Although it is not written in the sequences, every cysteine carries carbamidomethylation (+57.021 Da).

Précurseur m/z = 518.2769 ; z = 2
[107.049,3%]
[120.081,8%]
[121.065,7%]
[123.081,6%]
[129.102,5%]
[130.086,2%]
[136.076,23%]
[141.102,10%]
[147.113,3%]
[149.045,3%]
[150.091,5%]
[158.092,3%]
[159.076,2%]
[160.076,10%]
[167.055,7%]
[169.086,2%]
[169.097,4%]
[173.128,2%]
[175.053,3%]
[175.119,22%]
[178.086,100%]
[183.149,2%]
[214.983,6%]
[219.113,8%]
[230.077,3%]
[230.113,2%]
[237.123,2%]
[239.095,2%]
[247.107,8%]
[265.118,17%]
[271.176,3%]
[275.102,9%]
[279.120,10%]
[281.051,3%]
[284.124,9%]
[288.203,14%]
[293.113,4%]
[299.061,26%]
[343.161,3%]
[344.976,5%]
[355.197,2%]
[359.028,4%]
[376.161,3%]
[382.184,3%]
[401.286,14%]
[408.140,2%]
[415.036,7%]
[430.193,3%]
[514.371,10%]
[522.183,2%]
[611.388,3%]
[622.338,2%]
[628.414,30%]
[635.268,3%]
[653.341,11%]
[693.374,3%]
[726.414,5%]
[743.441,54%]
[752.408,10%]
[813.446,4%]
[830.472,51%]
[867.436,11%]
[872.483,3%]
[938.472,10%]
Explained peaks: 136.076 -> immonium Y, 158.092 -> y1-NH3, 175.119 -> y1, 178.086 -> a1, 230.077 -> internal DN, 265.118 -> a2, 271.176 -> y2-NH3, 275.102 -> b2-H2O, 288.203 -> y2, 293.113 -> b2, 343.161 -> internal DNL, 401.286 -> y3, 408.140 -> b3, 430.193 -> internal SDNL, 514.371 -> y4, 522.183 -> b4, 611.388 -> y5-NH3, 628.414 -> y5, 635.268 -> b5, 726.414 -> y6-NH3, 743.441 -> y6, 813.446 -> y7-NH3, 830.472 -> y7
Rank 1: (ac)-YSDNLILR
Conf.: probable
Other candidates: n/a
Molecular formula: C46H74N12O15
Calculated monoisotopic mass: 1034.5397 Da
From protein: Large ribosomal subunit protein uL2cz/uL2cy (rpl2-A, Q3C1N6)
Location: 263-270
Precursor neutral mass: 1034.539 Da

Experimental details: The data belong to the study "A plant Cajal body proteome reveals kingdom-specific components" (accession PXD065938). Sample: Nicotiana benthamiana. Conditions of this sample: material: leaf; extract: streptavidin-enriched biotinylated proteins; treatment: biotin labelling; method: Q Exactive HF, top7; pooled peak list. The protease used was trypsin. Fragment peaks have been charge-reduced to 1+ wherever their charge could be determined.